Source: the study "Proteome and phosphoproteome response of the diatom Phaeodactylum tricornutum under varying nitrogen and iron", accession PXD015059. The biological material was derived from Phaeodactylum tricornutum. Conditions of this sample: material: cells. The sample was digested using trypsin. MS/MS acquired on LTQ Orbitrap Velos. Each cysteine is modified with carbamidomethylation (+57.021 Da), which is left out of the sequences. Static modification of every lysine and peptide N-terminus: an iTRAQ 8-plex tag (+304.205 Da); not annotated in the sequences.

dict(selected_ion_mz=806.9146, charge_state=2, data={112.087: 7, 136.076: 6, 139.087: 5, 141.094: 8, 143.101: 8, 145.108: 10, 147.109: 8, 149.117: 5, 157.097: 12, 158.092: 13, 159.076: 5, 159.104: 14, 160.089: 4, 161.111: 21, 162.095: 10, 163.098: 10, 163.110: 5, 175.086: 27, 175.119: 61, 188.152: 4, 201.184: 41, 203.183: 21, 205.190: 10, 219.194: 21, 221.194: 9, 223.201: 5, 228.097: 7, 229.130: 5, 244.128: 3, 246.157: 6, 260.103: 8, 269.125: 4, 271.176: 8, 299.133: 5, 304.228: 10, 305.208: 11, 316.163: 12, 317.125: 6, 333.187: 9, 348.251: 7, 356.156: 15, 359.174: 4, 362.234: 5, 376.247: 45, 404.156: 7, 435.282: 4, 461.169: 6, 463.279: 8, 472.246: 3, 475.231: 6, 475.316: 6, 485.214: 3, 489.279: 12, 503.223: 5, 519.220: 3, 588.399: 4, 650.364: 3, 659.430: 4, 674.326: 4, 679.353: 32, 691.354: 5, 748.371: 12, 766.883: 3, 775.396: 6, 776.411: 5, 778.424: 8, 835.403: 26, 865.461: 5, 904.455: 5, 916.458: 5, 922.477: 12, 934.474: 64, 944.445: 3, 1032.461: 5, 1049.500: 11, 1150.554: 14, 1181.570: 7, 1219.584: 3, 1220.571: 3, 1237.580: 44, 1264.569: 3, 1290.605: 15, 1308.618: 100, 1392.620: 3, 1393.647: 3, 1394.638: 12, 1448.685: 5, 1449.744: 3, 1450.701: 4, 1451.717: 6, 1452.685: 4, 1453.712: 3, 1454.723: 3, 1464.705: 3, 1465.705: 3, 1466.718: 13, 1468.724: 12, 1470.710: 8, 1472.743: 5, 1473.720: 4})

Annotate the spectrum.
y1: 175.119
y2: 246.157
y3: 333.187
y5: 489.279
y6: 691.354
y7: 748.371
y8: 835.403
y9: 934.474
y10: 1049.500
y11: 1150.554
y12: 1237.580
b1: 376.247
b2: 463.279
b4: 679.353
b5: 778.424
b6: 865.461
b7: 922.477
b9: 1181.570
y1-NH3: 158.092
y2-NH3: 229.130
y3-NH3: 316.163
y5-NH3: 472.246
y6-NH3: 674.326
y9-H2O: 916.458
y10-NH3: 1032.461
y12-H2O: 1219.584
y12-NH3: 1220.571
b7-H2O: 904.455
a1: 348.251
a2: 435.282
GV internal: 157.097
SA internal: 159.076
VSG internal: 244.128
GW(ox) internal: 260.103
GW(ox)G internal: 317.125
W(ox)GV internal: 359.174
SGW(ox)G internal: 404.156
immonium R-NH3: 112.087

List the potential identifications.
ASTDVSGW(ox)GVSAR - highly likely, 90%

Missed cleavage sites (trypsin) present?
No.

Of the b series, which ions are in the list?
b1, b2, b4, b5, b6, b7 and b9.

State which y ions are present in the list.
y1, y2, y3, y5, y6, y7, y8, y9, y10, y11 and y12.